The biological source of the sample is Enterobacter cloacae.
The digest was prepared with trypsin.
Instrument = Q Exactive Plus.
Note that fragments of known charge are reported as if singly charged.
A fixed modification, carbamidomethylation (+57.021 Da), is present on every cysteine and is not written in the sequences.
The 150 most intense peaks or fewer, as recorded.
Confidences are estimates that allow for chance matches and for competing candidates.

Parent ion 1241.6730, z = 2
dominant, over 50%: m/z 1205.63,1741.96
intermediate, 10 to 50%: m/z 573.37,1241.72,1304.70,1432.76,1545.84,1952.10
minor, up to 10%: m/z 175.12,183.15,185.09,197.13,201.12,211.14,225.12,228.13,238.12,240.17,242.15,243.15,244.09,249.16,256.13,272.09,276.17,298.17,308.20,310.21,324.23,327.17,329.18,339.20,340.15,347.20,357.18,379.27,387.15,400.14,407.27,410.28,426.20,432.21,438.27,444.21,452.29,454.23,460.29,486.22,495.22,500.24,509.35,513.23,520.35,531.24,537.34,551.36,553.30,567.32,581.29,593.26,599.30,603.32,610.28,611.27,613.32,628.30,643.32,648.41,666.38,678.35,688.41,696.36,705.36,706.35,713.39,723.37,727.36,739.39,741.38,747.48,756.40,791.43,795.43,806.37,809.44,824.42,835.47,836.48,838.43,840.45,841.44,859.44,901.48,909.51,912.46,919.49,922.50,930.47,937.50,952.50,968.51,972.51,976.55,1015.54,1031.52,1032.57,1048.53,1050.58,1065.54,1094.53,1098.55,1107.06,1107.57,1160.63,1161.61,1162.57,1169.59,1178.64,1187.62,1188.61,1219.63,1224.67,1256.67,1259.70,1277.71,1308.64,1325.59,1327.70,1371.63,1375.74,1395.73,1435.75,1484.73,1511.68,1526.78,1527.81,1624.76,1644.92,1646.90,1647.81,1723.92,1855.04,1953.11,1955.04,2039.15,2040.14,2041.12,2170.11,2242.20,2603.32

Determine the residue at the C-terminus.
Arginine (R).

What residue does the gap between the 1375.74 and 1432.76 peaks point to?
The observed gap, 57.02, agrees with the residue mass of glycine (G), 57.02.

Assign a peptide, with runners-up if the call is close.
LQDSSPLPVLGAVPWSFDLIATR
Chance of being right: 99%

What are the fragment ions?
1741.96 (y16), 1205.63 (y10), 1432.76 (y13), 1545.84 (y14), 1952.10 (y18), 1304.70 (y11), 573.37 (y5), 1375.74 (y12), 537.34 (internal-PVLGAV), 347.20 (y3), 741.38 (b7), 438.27 (internal-PVLGA), 242.15 (b2), 723.37 (b7-H2O), 310.21 (internal-LPV), 937.50 (b9), 407.27 (internal-PLPV), 922.50 (y8), 1855.04 (y17), 357.18 (b3), 175.12 (y1), 1644.92 (y15), 211.14 (internal-PL), 1277.71 (b13), 531.24 (b5), 513.23 (b5-H2O), 713.39 (a7), 1050.58 (b10), 628.30 (b6), 183.15 (internal-PL-CO), 197.13 (internal-PV), 919.49 (b9-H2O), 520.35 (internal-PLPVL), 1178.64 (b12), 460.29 (y4), 688.41 (y6), 610.28 (b6-H2O), 1188.61 (y10-NH3), 244.09 (internal-QD), 611.27 (b6-NH3), 1032.57 (b10-H2O), 835.47 (y7), 444.21 (b4), 276.17 (y2), 1259.70 (b13-H2O), 838.43 (b8), 308.20 (internal-PLP), 909.51 (a9), 2040.14 (y19 iso1), 340.15 (b3-NH3), 225.12 (b2-NH3), 426.20 (b4-H2O), 1187.62 (y10-H2O), 387.15 (internal-DSSP), 329.18 (a3), 1161.61 (b12-NH3), 1953.11 (y18 iso1), 1160.63 (b12-H2O), 185.09 (internal-SP), 2039.15 (y19), 228.13 (internal-GAV), 243.15 (b2 iso1), 976.55 (y18++)

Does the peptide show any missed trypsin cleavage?
No.

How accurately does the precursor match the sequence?
m/z calculated: 1241.6707. Resulting error: +1.9 ppm.

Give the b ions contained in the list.
b2, b3, b4, b5, b6, b7, b8, b9, b10, b12 and b13.

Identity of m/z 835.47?
m/z 835.47 corresponds to y7, i.e. the last 7 residues (FDLIATR), charge 1+.